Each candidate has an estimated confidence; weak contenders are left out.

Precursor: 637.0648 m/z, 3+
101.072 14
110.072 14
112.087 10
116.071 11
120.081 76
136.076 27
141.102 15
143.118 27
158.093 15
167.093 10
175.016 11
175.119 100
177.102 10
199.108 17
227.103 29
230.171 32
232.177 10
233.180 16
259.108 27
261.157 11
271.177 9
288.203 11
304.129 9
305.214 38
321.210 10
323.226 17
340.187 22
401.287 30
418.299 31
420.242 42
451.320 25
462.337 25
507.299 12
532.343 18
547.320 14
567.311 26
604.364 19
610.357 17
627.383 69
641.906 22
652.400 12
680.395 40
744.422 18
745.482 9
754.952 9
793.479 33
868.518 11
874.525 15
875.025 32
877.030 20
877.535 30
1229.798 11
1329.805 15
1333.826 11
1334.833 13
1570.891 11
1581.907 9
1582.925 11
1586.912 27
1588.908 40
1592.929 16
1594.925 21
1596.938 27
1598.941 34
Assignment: no reliable match
Neutral mass: 1908.173 Da

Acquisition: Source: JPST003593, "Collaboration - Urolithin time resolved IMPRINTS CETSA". The sample under study is from Homo sapiens. Protein cleavage by trypsin. Precursors were fragmented using HCD; instrument: Q Exactive.